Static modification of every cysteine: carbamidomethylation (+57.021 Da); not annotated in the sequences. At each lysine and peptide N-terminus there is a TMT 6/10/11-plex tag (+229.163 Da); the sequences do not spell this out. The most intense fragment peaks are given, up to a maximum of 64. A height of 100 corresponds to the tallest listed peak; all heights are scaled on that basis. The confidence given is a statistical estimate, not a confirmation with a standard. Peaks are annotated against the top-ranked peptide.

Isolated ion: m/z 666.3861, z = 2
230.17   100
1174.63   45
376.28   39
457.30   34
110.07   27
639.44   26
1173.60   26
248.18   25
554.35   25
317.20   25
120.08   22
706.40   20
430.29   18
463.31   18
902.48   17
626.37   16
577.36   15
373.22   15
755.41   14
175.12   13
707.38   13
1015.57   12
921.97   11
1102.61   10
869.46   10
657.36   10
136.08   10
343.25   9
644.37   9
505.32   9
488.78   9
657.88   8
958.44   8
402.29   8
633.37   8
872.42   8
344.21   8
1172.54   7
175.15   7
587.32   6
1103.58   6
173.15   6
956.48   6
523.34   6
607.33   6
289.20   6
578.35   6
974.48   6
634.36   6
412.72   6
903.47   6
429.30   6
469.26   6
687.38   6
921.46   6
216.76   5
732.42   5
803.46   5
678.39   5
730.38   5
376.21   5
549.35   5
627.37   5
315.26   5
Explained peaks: {"376.28": "y1", "463.31": "y2", "626.37": "y3", "755.41": "y4", "902.48": "y5", "1015.57": "y6", "317.20": "b1", "430.29": "b2", "577.36": "b3", "706.40": "b4", "869.46": "b5", "289.20": "a1", "402.29": "a2", "549.35": "a3", "120.08": "imm(F)", "136.08": "imm(Y)", "230.17": "cleaved tag"}
Candidates: {"SLFEYSK": 0.99}
Calculated mass: 1330.7538 Da
Bonds covered: 6 of 6
Taxon: Rattus norvegicus

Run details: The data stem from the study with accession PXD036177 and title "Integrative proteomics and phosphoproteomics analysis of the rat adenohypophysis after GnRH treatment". Derived from Rattus norvegicus. Protease: trypsin. Fragmentation was carried out by HCD, with Q Exactive HF as the instrument.